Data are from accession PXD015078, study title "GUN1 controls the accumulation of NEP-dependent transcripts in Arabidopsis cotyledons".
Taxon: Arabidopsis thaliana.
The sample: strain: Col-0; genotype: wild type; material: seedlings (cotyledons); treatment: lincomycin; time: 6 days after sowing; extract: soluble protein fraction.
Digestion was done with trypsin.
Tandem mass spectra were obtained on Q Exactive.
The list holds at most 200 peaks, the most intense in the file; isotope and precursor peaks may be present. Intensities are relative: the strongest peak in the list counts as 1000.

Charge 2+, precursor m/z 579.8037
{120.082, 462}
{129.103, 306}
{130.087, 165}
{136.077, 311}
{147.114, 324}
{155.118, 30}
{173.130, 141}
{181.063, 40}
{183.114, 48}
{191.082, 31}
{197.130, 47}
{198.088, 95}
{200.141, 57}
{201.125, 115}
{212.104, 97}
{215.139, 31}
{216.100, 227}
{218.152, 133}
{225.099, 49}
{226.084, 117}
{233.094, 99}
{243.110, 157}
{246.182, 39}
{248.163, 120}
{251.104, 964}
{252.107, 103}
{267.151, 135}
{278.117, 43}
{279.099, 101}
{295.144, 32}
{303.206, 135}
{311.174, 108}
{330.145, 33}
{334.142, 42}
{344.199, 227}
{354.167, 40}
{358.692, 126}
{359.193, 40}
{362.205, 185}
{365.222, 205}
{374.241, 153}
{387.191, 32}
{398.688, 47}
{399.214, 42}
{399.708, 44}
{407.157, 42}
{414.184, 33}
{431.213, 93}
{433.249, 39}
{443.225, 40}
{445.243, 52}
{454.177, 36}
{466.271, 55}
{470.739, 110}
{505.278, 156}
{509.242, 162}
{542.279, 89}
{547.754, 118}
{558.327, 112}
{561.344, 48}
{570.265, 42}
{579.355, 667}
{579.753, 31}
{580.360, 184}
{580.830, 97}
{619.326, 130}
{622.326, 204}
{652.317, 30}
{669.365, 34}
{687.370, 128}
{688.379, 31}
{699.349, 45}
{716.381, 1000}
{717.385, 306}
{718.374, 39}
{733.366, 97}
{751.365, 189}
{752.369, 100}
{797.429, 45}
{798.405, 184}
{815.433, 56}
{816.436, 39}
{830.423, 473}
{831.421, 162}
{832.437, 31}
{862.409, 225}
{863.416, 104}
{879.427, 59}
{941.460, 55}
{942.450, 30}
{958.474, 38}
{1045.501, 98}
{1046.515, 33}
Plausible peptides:
#1 LSQNPNMAGVK, 99%
Mods: none | Calculated monoisotopic mass: 1157.5863 Da | Precursor error: +5.7 ppm | Share of listed intensity explained: 35% | Order taken from the database: none
Assignments:
m/z 129.103: y(1)-18
m/z 130.087: y(1)-17
m/z 147.114: y(1)
m/z 173.130: a(2)
m/z 183.114: b(2)-18
m/z 201.125: b(2)
m/z 246.182: y(2)
m/z 303.206: y(3)
m/z 311.174: b(3)-18
m/z 358.692: y(7)^2
m/z 359.193: y(7)^2+i
m/z 374.241: y(4)
m/z 414.184: PNMA internal
m/z 443.225: b(4)
m/z 505.278: y(5)
m/z 619.326: y(6)
m/z 699.349: y(7)-17
m/z 716.381: y(7)
m/z 717.385: y(7)+i
m/z 830.423: y(8)
m/z 831.421: y(8)+i
m/z 941.460: y(9)-17
m/z 958.474: y(9)
m/z 1045.501: y(10)